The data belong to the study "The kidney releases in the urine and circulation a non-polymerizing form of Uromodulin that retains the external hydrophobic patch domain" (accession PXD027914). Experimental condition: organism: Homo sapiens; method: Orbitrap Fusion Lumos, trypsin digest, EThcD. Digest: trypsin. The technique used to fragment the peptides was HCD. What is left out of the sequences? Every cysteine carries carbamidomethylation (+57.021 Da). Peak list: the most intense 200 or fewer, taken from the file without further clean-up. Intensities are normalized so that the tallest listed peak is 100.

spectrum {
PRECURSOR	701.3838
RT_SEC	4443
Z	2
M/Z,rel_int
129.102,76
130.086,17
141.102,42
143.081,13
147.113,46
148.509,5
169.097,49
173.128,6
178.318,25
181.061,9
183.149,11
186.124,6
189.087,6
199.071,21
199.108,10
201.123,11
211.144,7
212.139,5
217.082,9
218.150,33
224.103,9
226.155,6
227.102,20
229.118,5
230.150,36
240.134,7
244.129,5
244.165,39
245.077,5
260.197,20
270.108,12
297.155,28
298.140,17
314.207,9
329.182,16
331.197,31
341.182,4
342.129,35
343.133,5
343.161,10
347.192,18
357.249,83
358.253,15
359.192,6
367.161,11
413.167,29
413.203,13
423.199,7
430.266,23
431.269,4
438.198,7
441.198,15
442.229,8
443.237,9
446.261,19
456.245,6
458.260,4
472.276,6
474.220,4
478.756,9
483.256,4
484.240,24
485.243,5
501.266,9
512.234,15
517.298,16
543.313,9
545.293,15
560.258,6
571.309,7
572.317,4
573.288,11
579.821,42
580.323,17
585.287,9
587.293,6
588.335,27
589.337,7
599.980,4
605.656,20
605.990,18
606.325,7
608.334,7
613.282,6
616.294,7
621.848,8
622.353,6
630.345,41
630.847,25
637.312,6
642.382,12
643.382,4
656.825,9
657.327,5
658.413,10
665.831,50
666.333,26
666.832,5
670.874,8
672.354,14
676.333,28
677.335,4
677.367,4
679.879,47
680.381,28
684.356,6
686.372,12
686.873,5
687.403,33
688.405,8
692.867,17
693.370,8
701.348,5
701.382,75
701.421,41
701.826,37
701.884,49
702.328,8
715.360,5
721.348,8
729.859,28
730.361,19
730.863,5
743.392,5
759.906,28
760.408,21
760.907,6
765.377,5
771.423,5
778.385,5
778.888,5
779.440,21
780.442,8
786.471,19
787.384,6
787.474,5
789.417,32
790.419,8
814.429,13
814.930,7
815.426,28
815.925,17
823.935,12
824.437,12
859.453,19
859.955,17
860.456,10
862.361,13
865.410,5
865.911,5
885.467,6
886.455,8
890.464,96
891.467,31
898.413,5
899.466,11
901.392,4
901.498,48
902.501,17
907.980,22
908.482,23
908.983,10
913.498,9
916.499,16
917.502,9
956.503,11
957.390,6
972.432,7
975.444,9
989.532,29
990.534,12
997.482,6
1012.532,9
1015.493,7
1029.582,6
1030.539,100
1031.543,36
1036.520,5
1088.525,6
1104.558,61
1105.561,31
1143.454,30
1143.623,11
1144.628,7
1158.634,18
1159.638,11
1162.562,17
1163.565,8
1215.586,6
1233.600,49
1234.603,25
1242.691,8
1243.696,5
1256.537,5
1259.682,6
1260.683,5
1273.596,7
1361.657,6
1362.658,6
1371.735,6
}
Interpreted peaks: y1 = 147.113, y2 = 218.150, y3 = 347.192, y4 = 446.261, y5 = 517.298, y6 = 588.335, y7 = 687.403, y8 = 786.471, y9 = 901.498, y10 = 1030.539, y11 = 1158.634, y11(2+) = 579.821, y12 = 1259.682, y12(2+) = 630.345, b1 = 143.081, b2 = 244.129, b4 = 501.266, b5 = 616.294, b6 = 715.360, b7 = 814.429, b8 = 885.467, b8(2+) = 443.237, b9 = 956.503, b9(2+) = 478.756, y1-H2O = 129.102, y1-NH3 = 130.086, y2-NH3 = 201.123, y3-H2O = 329.182, y6-NH3 = 571.309, y10-H2O = 1012.532, b4-H2O = 483.256, b4-NH3 = 484.240, precursor-NH3(2+) = 692.867, precursor(2+) = 701.382, internal TKE-H2O = 341.182, internal TKE = 359.192, internal TKED = 474.220, b4-NH3+i = 485.243, y6-NH3+i = 572.317, y11(2+)+i = 580.323, y6+i = 589.337, y12(2+)+i = 630.847, y7+i = 688.405, precursor-NH3(2+)+i = 693.370, precursor(2+)+i = 701.884, y8+i = 787.474, y9+i = 902.501, y10+i = 1031.543, y11+i = 1159.638, y12+i = 1260.683
Suggested sequence: [Carbamyl]-VTKEDVVAAVEAK (prob. 0.90)
Modified residues: carbamylation on the N-terminus
Theoretical neutral mass: 1400.7511 Da
Precursor mass error: +1.4 ppm
Matched intensity: 31%
Bond coverage: 12 of 12
Neutral mass: 1400.753 Da
Order not shown by the fragments: none